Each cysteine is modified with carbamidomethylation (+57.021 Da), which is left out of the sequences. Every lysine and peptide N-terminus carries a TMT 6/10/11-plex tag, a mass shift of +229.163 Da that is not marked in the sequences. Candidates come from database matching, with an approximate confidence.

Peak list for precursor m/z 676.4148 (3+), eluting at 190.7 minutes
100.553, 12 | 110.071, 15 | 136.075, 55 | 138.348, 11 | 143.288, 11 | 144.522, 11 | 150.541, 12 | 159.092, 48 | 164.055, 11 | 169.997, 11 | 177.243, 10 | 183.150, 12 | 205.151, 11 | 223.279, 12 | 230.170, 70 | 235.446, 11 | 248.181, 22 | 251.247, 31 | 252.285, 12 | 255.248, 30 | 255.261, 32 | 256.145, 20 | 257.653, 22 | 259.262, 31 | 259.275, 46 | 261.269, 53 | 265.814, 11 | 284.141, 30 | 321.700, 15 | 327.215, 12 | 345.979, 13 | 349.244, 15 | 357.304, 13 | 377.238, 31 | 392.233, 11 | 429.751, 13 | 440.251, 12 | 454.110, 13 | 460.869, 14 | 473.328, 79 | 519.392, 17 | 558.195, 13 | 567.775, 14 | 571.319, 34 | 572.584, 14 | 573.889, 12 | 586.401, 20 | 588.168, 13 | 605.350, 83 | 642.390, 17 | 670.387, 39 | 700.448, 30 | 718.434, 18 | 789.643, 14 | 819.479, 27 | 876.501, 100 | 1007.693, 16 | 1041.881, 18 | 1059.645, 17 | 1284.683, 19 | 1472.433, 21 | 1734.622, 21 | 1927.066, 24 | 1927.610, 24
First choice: LFDLTGPLQIGGLPK
Est. probability: 90%
Calculated mass: 2026.2232 Da; Matched intensity: 27%; Cleavages seen: 6 of 14; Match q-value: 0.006; Precursor neutral mass: 2026.223 Da; Residues whose order the peaks leave open: L1-D3, P7-I10, G11-L13, P14-K15
Ion assignments: [(473.328, "y2"), (700.448, "y5"), (605.350, "b3"), (718.434, "b4"), (819.479, "b5"), (876.501, "b6"), (230.170, "tag ion")]

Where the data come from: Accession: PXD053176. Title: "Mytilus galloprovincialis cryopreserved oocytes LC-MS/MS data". Material from Mytilus galloprovincialis was analysed. Experimental condition: material: oocytes; multiplexed conditions: seawater control, DMSO 1.5 M, ethylene glycol 1.5 M, each cryoprotectant with flash freezing or monitored slow freezing; fraction: 8. Peptides were generated by digestion with trypsin. Mass spectrometer: LTQ Orbitrap Elite.